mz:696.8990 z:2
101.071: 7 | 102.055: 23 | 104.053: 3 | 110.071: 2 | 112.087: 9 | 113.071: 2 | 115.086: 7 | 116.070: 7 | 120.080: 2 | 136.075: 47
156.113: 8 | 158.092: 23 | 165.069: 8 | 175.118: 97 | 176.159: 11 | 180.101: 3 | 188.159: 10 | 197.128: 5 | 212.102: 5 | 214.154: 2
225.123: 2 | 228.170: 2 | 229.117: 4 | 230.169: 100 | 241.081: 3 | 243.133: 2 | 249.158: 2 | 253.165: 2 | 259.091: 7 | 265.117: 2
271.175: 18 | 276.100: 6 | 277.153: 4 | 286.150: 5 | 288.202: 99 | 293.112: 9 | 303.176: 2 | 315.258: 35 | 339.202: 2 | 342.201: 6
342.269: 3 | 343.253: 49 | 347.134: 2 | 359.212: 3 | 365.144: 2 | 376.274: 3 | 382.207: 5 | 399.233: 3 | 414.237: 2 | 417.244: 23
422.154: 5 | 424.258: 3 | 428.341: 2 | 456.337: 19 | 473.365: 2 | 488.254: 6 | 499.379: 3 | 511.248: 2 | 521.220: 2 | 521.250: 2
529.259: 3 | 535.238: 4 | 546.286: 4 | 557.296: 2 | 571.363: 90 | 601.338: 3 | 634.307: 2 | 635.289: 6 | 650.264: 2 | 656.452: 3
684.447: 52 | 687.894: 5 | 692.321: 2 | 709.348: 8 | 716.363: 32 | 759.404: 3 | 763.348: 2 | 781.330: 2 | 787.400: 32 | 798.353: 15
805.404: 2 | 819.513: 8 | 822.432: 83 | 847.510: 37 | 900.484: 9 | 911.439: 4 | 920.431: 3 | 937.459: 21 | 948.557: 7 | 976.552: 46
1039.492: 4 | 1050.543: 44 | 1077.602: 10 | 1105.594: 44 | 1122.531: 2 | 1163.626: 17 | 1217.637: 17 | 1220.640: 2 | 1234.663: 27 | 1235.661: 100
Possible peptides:
1. [TMT6plex]-ILDLYEELR - near certain, 99%
Modified residues: a TMT 6/10/11-plex tag on the N-terminus | Formula: C61[13C]4H106N13[15N]O19 | Theoretical neutral mass: 1391.7863 Da | Precursor mass error: -2.1 ppm | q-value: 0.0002 | Protein match: Calponin-homology (CH) domain-containing protein (NEMVEDRAFT_v1g211305, A7SF38) | Protein positions: 58-66 | Organism: Nematostella vectensis
Explained peaks:
- y1 +R, 175.118
- y2 +L, 288.202
- y3 +E, 417.244
- y4 +E, 546.286
- y5 +Y, 709.348
- y6 +L, 822.432
- y7 +D, 937.459
- y8 +L, 1050.543
- b1 +[TMT6plex]-I, 343.253
- b2 +L, 456.337
- b3 +D, 571.363
- b4 +L, 684.447
- b5 +Y, 847.510
- b6 +E, 976.552
- b7 +E, 1105.594
- y1-NH3, 158.092
- y2-NH3, 271.175
- y3-H2O, 399.233
- y4-NH3, 529.259
- y5-NH3, 692.321
- y6-NH3, 805.404
- y7-NH3, 920.431
- a1, 315.258
- a2, 428.341
- a4, 656.452
- a5, 819.513
- a6, 948.557
- a7, 1077.602
- precursor-H2O^2, 687.894
- internal EL-H2O, 225.123
- internal LD, 229.117
- internal EE-H2O, 241.081
- internal EL, 243.133
- internal LY-CO, 249.158
- internal EE, 259.091
- internal YE-CO, 265.117
- internal LY, 277.153
- internal YE, 293.112
- internal LDL, 342.201
- internal YEE, 422.154
- internal DLYE, 521.220
- internal LYEE, 535.238
- imm(E), 102.055
- imm(R-NH3), 112.087
- imm(Y), 136.075
- tag ion, 230.169

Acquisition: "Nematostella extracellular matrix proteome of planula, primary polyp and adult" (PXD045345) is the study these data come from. Origin (species): Nematostella vectensis. The sample: material: decellularized mesoglea (extracellular matrix). The digestion used trypsin. Data were collected on Q Exactive.